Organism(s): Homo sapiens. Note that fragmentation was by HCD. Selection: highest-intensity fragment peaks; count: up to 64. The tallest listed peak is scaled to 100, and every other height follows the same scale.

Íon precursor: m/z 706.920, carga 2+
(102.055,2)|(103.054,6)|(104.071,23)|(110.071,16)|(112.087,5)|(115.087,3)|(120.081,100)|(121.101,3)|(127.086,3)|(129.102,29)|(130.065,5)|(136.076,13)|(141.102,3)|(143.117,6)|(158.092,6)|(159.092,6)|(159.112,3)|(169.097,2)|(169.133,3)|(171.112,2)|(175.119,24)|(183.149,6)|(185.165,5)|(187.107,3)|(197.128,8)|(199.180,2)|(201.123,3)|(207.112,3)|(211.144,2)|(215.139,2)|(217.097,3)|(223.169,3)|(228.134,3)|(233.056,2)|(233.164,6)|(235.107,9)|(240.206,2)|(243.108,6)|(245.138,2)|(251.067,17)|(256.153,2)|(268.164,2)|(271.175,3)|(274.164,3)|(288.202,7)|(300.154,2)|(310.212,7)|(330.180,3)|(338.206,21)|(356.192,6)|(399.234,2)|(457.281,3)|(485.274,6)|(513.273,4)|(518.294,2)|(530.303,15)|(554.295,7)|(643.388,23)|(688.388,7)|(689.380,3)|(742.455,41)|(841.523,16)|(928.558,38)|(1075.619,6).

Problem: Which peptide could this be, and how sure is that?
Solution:
#1 (pyro)-QLLFSVVINQLR: near certain

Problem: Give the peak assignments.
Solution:
imm(R-NH3): 112.09
imm(F): 120.08
y1-NH3: 158.09
SV-CO internal: 159.11
SV-H2O internal: 169.10
y1: 175.12
SV internal: 187.11
a2: 197.13
b2-H2O: 207.11
FS-H2O internal: 217.10
IN internal: 228.13
FS internal: 235.11
NQ internal: 243.11
y2-NH3: 271.18
y2: 288.20
a3: 310.21
b3: 338.21
INQ internal: 356.19
y3-NH3: 399.23
a4: 457.28
b4: 485.27
y4-NH3: 513.27
y4: 530.30
b5-H2O: 554.30
y5: 643.39
y6: 742.46
y7: 841.52
y8: 928.56
y9: 1075.62

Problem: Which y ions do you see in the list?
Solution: y1, y2, y4, y5, y6, y7, y8 and y9.

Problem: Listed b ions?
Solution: b3 and b4.

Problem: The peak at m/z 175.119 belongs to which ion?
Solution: That's y1 at m/z 175.119, in other words the last residue (R), charge 1+.

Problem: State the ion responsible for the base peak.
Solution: m/z 120.081 is imm(F): the immonium ion of phenylalanine.